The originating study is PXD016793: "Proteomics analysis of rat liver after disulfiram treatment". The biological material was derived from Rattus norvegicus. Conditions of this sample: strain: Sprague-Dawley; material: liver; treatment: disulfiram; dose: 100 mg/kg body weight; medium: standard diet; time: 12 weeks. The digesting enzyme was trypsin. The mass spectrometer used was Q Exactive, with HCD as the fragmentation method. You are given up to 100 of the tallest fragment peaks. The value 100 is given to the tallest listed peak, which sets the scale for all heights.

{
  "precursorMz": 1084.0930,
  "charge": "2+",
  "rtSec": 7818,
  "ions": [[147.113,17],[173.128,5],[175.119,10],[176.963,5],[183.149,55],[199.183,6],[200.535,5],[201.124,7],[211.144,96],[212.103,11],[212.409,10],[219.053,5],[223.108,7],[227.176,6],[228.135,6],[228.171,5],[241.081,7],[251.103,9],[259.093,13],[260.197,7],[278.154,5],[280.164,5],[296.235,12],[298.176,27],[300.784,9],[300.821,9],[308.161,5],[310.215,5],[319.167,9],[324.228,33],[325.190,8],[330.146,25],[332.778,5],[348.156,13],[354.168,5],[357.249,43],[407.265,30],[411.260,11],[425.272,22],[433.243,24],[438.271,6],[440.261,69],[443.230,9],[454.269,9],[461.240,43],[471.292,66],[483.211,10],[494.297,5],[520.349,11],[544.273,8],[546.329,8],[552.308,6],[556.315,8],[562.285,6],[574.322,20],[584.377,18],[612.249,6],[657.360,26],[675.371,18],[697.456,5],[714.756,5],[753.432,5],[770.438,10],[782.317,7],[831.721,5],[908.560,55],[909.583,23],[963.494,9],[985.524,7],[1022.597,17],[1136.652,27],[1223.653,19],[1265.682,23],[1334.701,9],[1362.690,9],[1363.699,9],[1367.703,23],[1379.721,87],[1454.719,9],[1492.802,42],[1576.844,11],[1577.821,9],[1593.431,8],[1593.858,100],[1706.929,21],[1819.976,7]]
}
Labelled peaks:
147.113: y1 +K
260.197: y2 +I
357.249: y3 +P
471.292: y4 +N
584.377: y5 +I
697.456: y6 +L
908.560: y8 +PN
1022.597: y9 +N
1136.652: y10 +N
1265.682: y11 +E
1379.721: y12 +N
1492.802: y13 +I
1593.858: y14 +T
1706.929: y15 +I
251.103: b2 +YS
348.156: b3 +P
461.240: b4 +L
574.322: b5 +I
675.371: b6 +T
454.269: y4-17
1362.690: y12-17
1576.844: y14-17
330.146: b3-18
443.230: b4-18
556.315: b5-18
657.360: b6-18
770.438: b7-18
223.108: a2
433.243: a4
546.329: a5
183.149: internal-PL-28
211.144: internal-PL
212.103: internal-NP
227.176: internal-LI
228.135: internal-IN
280.164: internal-SPL-18
298.176: internal-SPL
324.228: internal-PLI
411.260: internal-SPLI
425.272: internal-PLIT
438.271: internal-PNLI
1363.699: y12-17 13C
Candidates, best first:
* YSPLITINENNPNLINPIK: 0.99
Formula: C98H159N25O30; Mass error: +1.4 ppm; Explained intensity: 70%; Bond coverage: 16 of 18; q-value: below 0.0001; Observed mass: 2166.171 Da